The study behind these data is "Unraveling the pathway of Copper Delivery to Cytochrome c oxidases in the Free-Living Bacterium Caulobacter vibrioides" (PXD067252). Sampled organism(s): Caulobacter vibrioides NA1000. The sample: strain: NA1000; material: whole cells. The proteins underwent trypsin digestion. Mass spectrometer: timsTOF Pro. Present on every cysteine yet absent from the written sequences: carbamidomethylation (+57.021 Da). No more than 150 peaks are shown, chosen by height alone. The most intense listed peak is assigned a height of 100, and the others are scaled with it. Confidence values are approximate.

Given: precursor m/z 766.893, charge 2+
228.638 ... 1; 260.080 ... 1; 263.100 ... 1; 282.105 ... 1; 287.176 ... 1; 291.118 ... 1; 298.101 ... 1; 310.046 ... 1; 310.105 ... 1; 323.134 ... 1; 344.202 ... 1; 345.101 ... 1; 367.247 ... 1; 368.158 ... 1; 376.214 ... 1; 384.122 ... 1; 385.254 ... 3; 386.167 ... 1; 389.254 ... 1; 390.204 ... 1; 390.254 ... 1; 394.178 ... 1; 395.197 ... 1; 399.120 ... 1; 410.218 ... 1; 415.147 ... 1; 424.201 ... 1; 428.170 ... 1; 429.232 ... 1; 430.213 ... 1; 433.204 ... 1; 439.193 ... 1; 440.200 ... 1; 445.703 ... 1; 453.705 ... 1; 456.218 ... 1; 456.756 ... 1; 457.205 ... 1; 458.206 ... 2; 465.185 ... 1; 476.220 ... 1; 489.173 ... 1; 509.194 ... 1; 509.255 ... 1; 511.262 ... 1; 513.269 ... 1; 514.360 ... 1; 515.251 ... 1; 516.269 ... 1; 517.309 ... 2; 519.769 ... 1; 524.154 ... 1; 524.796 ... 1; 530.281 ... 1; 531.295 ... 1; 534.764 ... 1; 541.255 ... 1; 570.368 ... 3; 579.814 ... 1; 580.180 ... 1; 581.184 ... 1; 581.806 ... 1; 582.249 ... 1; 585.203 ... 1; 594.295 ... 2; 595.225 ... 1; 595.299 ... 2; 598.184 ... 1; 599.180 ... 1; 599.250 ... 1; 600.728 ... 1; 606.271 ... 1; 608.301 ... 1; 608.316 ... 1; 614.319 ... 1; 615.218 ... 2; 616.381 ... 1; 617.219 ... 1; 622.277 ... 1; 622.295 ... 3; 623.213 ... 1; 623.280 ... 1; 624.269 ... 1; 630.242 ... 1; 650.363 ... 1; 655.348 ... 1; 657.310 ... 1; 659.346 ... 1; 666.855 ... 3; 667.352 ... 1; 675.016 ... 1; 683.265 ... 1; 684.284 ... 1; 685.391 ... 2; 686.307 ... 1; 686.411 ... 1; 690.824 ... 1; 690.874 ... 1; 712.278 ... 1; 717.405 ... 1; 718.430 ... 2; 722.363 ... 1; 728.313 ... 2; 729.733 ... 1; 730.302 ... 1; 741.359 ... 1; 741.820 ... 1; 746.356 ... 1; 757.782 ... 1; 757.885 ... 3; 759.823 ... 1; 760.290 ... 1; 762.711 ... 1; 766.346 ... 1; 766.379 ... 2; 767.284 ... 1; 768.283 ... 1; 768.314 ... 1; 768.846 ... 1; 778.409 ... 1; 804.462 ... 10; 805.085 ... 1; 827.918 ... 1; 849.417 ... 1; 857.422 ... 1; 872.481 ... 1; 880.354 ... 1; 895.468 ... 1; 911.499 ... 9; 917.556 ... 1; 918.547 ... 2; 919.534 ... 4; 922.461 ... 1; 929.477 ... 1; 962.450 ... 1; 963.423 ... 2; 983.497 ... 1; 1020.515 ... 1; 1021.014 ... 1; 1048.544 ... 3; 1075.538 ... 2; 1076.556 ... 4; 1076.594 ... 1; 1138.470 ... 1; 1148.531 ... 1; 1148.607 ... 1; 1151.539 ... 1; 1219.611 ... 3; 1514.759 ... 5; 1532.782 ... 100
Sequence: AELGNHPEDGKPIR (0.99)
Elemental formula: C65H105N21O22 | Theoretical neutral mass: 1531.7743 Da | Intensity explained: 53% | Bond coverage: 8 of 13 | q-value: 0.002 | Taxon: Caulobacter vibrioides
Assignments: 1532.782 precursor | 911.499 y8 | 1048.544 y9 | 757.885 precursor-H2O++ | 570.368 y5 | 622.295 b6 | 666.855 y12++ | 385.254 y3 | 1219.611 y11 | 963.423 b9 | 685.391 y6 | 594.295 a6 | 1148.531 b11 | 581.806 y10++ | 516.269 y9-NH3++ | 722.363 y13-H2O++ | 667.352 y12++ 13C